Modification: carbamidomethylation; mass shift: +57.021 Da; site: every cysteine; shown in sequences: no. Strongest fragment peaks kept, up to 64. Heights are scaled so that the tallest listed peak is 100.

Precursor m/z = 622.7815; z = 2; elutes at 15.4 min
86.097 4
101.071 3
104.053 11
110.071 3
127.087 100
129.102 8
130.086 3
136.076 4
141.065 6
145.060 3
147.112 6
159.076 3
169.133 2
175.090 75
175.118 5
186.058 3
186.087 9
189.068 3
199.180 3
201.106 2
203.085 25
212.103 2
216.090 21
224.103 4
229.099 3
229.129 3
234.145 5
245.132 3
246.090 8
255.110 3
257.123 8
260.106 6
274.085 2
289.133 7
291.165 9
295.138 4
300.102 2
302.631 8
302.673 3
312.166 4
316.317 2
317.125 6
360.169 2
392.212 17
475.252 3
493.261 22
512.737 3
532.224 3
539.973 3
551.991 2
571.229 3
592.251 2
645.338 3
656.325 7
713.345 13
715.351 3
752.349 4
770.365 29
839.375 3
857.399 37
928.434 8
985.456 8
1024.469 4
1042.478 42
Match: AMGGASGGYTTGSK - 0.99
Modified residues: none
Calculated mass: 1243.5503 Da
Mass error: -1.5 ppm
Cleavages seen: 12 of 13
Protein: 2 amino 3 ketobutyrate coenzyme A ligase (EmuJ_000107200, A0A087VY86)
Protein positions: 267-280
Protein's organism: Echinococcus multilocularis
Neutral mass: 1243.548 Da
Ions assigned:
147.11 y1
234.15 y2
291.17 y3
392.21 y4
493.26 y5
656.33 y6
713.35 y7
770.37 y8
857.40 y9
928.43 y10
985.46 y11
1042.48 y12
203.09 b2
260.11 b3
317.13 b4
129.10 y1-18
130.09 y1-17
475.25 y5-18
752.35 y8-18
1024.47 y12-18
512.74 y12-18^2
571.23 b8-18
175.09 a2
289.13 a4
141.07 int AS-18
145.06 int SG
159.08 int AS
186.09 int GGA
189.07 int MG
246.09 int MGG
104.05 immonium M
136.08 immonium Y

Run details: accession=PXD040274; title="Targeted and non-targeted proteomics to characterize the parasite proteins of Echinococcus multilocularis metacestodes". Biological source: Echinococcus multilocularis. The study characterises the proteome of in vitro grown Echinococcus multilocularis metacestodes, comparing vesicle tissue, vesicle fluid and conditioned culture medium, plus vesicle fluid from infected mice, and uses targeted proteomics to follow uptake of HA-tagged antigen B subunits. The sample: material: metacestode vesicle tissue; method: nanoLC C18, Q Exactive, data-dependent label-free. Digested with trypsin. Peptide fragmentation: HCD.